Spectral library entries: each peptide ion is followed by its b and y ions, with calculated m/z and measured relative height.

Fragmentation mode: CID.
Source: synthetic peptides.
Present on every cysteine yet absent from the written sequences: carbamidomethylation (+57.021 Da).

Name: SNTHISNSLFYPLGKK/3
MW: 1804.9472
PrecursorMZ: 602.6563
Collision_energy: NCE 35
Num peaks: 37
202.082 4 b2
223.160 1 y4++
271.687 7 y5++
275.208 1 y2
303.130 3 b3
332.229 4 y3
353.218 14 y6++
421.194 5 b8++
426.753 16 y7++
440.189 5 b4
445.313 6 y4
477.736 9 b9++
483.295 6 y8++
542.366 100 y5
551.270 6 b10++
553.273 9 b5
583.832 4 y10++
627.348 10 y11++
632.801 2 b11++
640.305 4 b6
683.890 19 y12++
705.429 57 y6
752.420 36 y13++
754.348 7 b7
802.943 29 y14++
841.380 22 b8
852.498 83 y7
954.464 19 b9
965.582 5 y8
1052.614 1 y9
1101.532 18 b10
1166.657 1 y10
1253.689 1 y11
1264.596 4 b11
1366.773 1 y12
1474.733 1 b13
1531.754 1 b14

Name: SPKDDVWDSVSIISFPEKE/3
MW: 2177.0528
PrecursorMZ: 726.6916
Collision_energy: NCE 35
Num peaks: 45
272.124 1 b5++
276.155 10 y2
313.187 1 b3
325.163 1 y5++
405.198 1 y3
414.698 1 b7++
425.221 1 y7++
428.214 1 b4
472.211 4 b8++
502.251 100 y4
515.727 6 b9++
525.279 4 y9++
543.241 2 b5
565.262 12 b10++
574.814 1 y10++
608.778 9 b11++
618.330 1 y11++
642.309 17 b6
649.319 82 y5
665.320 14 b12++
675.843 1 y12++
736.351 43 y6
765.378 74 b14++
768.883 1 y13++
818.417 1 y14++
828.389 6 b7
838.912 51 b15++
849.435 44 y7
887.438 5 b16++
943.416 21 b8
951.960 57 b17++
962.519 9 y8
997.491 1 y17++
1016.007 78 b18++
1030.448 6 b9
1049.551 25 y9
1129.516 5 b10
1148.620 1 y10
1216.548 2 b11
1235.652 1 y11
1329.632 3 b12
1350.679 1 y12
1442.716 1 b13
1529.748 1 b14
1676.817 1 b15

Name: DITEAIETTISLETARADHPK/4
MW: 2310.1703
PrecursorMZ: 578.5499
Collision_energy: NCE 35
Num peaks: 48
166.089 1 y4+++
191.116 1 y3++
229.118 9 b2
241.801 2 y6+++
244.166 2 y2
265.480 1 y7+++
284.148 2 y5++
299.163 1 y8+++
330.166 2 b3
342.177 2 y9+++
362.198 3 y6++
381.224 2 y3
408.883 2 y11+++
446.577 7 y12+++
448.241 7 y8++
459.209 8 b4
480.260 5 y13+++
496.251 6 y4
512.762 18 y9++
513.942 16 y14+++
530.246 9 b5
567.289 15 y5
569.304 100 y10++
594.651 3 y16+++
612.820 53 y11++
618.330 9 y17+++
643.330 8 b6
669.362 27 y12++
719.886 12 y13++
722.362 6 b20+++
723.390 6 y6
732.722 4 y20+++
770.410 14 y14++
772.372 16 b7
794.427 2 y7
834.931 4 y15++
872.952 4 b16++
873.420 2 b8
891.473 2 y16++
895.474 2 y8
908.470 1 b17++
926.992 9 y17++
974.468 1 b9
991.513 1 y18++
1024.517 1 y9
1083.040 1 b20++
1087.552 1 b10
1137.601 1 y10

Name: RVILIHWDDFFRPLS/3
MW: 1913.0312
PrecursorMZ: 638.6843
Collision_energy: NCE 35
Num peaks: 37
185.134 1 b3++
219.134 2 y2
256.177 2 b2
298.218 2 b5++
310.182 1 y5++
316.187 7 y3
366.748 54 b6++
369.261 4 b3
441.229 1 y7++
459.787 22 b7++
472.288 11 y4
482.345 14 b4
517.301 39 b8++
574.814 48 b9++
591.783 11 y9++
595.429 100 b5
619.356 37 y5
648.348 9 b10++
660.312 18 y10++
716.854 3 y11++
721.883 5 b11++
732.488 58 b6
766.425 34 y6
773.396 3 y12++
799.933 29 b12++
829.938 2 y13++
848.460 9 b13++
879.472 5 y14++
881.452 37 y7
905.002 9 b14++
918.567 2 b7
996.479 48 y8
1033.594 2 b8
1148.621 1 b9
1182.558 33 y9
1319.617 1 y10
1432.701 1 y11

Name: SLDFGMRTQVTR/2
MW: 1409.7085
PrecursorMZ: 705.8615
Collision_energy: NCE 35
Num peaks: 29
201.123 1 b2
276.167 1 y2
316.150 2 b3
375.235 2 y3
380.725 1 y6++
404.195 1 b7++
446.245 1 y7++
463.219 1 b4
474.756 2 y8++
503.294 2 y4
518.748 1 b9++
520.240 1 b5
548.290 100 y9++
568.282 1 b10++
604.341 5 y5
605.803 4 y10++
618.806 1 b11++
651.281 1 b6
662.346 2 y11++
760.442 1 y6
807.382 2 b7
891.483 1 y7
908.429 1 b8
948.504 1 y8
1036.488 3 b9
1095.573 1 y9
1135.556 3 b10
1210.600 1 y10
1236.604 5 b11

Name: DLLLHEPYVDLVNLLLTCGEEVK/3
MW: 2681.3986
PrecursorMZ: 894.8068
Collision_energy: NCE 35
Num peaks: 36
342.202 13 b3
375.224 9 y3
455.286 4 b4
468.229 3 y8++
504.266 8 y4
561.288 56 y5
581.313 15 y10++
592.345 6 b5
598.303 5 b10++
638.334 5 y11++
721.319 71 y6
721.388 71 b6
744.411 11 y13++
761.401 92 b13++
818.441 100 b7
822.366 68 y7
851.458 14 y15++
932.990 8 y16++
935.450 50 y8
981.504 71 b8
981.516 71 y17++
981.551 71 b17++
1046.038 15 y18++
1048.534 32 y9
1061.566 15 b18++
1080.572 12 b9
1090.077 8 b19++
1171.109 4 y20++
1195.599 10 b10
1268.654 81 b22++
1275.661 4 y11
1308.683 9 b11
1374.730 5 y12
1407.752 10 b12
1602.841 3 y14
1861.047 4 b16

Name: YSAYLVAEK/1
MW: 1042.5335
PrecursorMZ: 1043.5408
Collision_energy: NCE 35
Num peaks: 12
322.140 27 b3
347.193 54 y3
446.261 100 y4
485.203 16 b4
559.345 66 y5
598.287 62 b5
697.356 83 b6
722.408 77 y6
768.393 46 b7
793.445 58 y7
880.477 23 y8
897.435 58 b8

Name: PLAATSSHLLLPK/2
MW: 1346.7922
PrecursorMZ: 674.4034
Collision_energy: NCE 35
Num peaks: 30
211.144 2 b2
244.166 34 y2
282.181 22 b3
353.218 12 b4
357.250 15 y3
383.198 19 b8++
404.258 8 y7++
454.266 7 b5
470.334 8 y4
496.282 13 b10++
498.298 9 y9++
541.298 100 b6
552.824 14 b11++
569.335 43 y11++
583.418 9 y5
601.351 12 b12++
625.877 26 y12++
628.330 17 b7
720.477 9 y6
765.389 6 b8
807.509 22 y7
878.473 13 b9
894.541 26 y8
991.557 28 b10
995.588 21 y9
1066.625 11 y10
1104.641 67 b11
1137.663 22 y11
1201.694 8 b12
1250.747 2 y12

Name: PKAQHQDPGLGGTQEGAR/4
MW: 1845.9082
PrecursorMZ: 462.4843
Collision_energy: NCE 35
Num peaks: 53
152.092 1 y3++
175.119 5 y1
188.108 1 b5+++
213.129 1 b4++
216.614 2 y4++
226.155 6 b2
246.156 3 y2
269.137 2 b7+++
280.643 11 y5++
281.658 7 b5++
297.192 2 b3
303.178 64 y3
331.167 8 y6++
345.688 14 b6++
358.189 2 b10+++
359.678 6 y7++
377.196 3 b11+++
388.188 2 y8++
396.204 7 b12+++
403.201 94 b7++
425.251 9 b4
429.886 100 b13+++
432.220 63 y4
444.730 9 y9++
472.572 21 b14+++
473.241 2 y10++
474.896 1 y14+++
480.238 12 b9++
515.587 88 b15+++
521.767 4 y11++
534.594 1 b16+++
536.780 27 b10++
541.261 1 y16+++
558.273 50 b17+++
560.279 17 y5
562.310 12 b5
565.291 20 b11++
583.959 1 y17+++
593.802 17 b12++
643.310 4 y13++
644.326 28 b13++
661.326 2 y6
690.368 1 b6
708.355 7 b14++
711.840 1 y14++
718.348 1 y7
772.876 1 b15++
775.369 1 y8
805.395 3 b7
811.388 1 y16++
902.448 1 b8
959.469 1 b9
1072.553 1 b10